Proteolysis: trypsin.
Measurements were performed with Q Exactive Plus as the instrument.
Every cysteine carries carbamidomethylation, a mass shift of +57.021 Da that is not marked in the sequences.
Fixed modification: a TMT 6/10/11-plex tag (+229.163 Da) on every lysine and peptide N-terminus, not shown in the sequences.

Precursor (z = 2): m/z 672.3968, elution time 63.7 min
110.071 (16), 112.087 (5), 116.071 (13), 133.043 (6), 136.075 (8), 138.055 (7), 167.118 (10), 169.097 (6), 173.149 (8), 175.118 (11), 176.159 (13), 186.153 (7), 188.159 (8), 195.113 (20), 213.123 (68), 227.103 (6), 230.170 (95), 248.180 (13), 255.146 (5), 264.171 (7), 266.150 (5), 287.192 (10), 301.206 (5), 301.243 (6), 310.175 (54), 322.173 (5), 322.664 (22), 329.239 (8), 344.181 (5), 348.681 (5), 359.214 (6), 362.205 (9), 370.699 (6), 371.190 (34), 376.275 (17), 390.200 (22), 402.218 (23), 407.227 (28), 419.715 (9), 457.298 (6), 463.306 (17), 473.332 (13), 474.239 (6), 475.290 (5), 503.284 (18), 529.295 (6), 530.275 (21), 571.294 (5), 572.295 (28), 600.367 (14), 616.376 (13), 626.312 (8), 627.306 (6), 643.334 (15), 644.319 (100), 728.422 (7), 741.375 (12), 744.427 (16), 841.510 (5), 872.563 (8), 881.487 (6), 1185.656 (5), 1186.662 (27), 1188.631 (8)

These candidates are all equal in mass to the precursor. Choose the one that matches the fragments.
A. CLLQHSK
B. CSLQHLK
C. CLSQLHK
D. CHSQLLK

CLLQHSK, candidate A. Count the b and y ions that match: 10 for A, 2 for B, 4 for C and 2 for D.

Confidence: confident, 99%
Interpreted peaks: imm. H = 110.071; imm. C(cam) = 133.043; tag ion = 230.170; a1 = 362.205; y1 = 376.275; b1 = 390.200; y2 = 463.306; a2 = 475.290; b2 = 503.284; y3 = 600.367; b3 = 616.376; y4 = 728.422; b4 = 744.427; y5 = 841.510; b5 = 881.487